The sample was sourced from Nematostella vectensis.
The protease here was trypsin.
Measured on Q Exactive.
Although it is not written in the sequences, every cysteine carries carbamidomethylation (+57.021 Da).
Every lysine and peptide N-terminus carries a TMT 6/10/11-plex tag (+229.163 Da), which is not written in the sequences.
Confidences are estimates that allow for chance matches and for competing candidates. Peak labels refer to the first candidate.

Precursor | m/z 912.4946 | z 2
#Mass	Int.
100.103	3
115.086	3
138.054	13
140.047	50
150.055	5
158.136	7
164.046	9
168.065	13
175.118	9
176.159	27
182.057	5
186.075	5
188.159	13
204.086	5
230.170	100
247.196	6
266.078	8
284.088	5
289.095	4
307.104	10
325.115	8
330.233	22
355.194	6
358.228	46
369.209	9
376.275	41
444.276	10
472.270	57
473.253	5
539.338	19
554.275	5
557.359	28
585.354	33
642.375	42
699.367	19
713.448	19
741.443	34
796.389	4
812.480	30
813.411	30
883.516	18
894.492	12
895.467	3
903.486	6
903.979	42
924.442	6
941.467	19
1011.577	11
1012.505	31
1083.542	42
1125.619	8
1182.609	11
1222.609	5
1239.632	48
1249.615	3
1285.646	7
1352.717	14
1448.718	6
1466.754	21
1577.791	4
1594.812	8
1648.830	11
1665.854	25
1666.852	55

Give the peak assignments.
y1 +K 376.275, y2 +Y 539.338, y3 +C 699.367, y4 +N 813.411, y5 +Q 941.467, y6 +A 1012.505, y7 +A 1083.542, y8 +V 1182.609, y9 +G 1239.632, y10 +I 1352.717, y11 +N 1466.754, b1 +Q 358.228, b2 +N 472.270, b3 +I 585.354, b4 +G 642.375, b5 +V 741.443, b6 +A 812.480, b7 +A 883.516, b8 +Q 1011.577, b9 +N 1125.619, b10 +C 1285.646, b11 +Y 1448.718, y4-17 796.389, y5-17 924.442, y9-17 1222.609, a1 330.233, a2 444.276, a3 557.359, a5 713.448, parent-18^2+ 903.486, parent-17^2+ 903.979, whole tag 230.170

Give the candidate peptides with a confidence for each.
QNIGVAAQNCYK
Estimated confidence: confident, 99%

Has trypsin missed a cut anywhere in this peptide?
Zero missed sites.

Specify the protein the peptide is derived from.
Triosephosphate isomerase (NEMVEDRAFT_v1g166299, A7S4D2), residues 56 to 67.